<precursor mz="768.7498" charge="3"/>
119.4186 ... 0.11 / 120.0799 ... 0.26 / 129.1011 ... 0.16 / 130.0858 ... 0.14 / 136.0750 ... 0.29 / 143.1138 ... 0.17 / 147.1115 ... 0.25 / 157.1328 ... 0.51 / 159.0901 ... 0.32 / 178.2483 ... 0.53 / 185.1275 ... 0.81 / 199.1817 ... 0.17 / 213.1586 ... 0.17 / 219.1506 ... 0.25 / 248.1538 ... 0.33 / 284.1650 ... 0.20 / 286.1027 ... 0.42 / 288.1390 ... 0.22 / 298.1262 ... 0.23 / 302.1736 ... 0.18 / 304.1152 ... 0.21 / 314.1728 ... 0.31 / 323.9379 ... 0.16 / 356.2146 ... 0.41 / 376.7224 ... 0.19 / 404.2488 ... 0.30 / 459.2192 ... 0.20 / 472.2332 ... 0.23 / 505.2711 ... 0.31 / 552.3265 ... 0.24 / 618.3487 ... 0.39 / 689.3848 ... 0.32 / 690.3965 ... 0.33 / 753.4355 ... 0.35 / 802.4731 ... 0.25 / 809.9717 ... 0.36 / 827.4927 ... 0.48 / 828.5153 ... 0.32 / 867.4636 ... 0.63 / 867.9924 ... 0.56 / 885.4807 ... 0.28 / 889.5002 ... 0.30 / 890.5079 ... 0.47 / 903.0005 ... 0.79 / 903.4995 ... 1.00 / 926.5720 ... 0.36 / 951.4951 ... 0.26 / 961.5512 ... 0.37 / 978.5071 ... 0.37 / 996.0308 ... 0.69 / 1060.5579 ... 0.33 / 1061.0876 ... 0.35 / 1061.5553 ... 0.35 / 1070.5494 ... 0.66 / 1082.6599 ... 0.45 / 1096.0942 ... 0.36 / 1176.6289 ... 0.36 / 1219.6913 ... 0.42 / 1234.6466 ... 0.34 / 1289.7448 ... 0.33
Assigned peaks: 147.1115 is y1, 404.2488 is y4, 827.4927 is y9, 926.5720 is y10, 1082.6599 is y12, 753.4355 is y16 2+, 809.9717 is y17 2+, 867.4636 is y18 2+, 903.0005 is y19 2+, 996.0308 is y20 2+, 1060.5579 is y21 2+, 1096.0942 is y22 2+, 185.1275 is b2, 314.1728 is b3, 129.1011 is y1-H2O, 130.0858 is y1-NH3, 1070.5494 is b22-H2O 2+, 157.1328 is a2, 159.0901 is W immonium, 903.4995 is y19 2+ iso1
Call: IAEWADITNAHGVVGPGIVSGLK [very high, 99%]
PTMs: none; Monoisotopic mass: 2303.2274 Da; Precursor mass error: +0.1 ppm; Intensity explained: 44%; Order taken from the database: T8-H11, G12-V13, G15-V19, S20-L22

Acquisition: Proteins were proteolysed with trypsin. Fragmentation was done with HCD.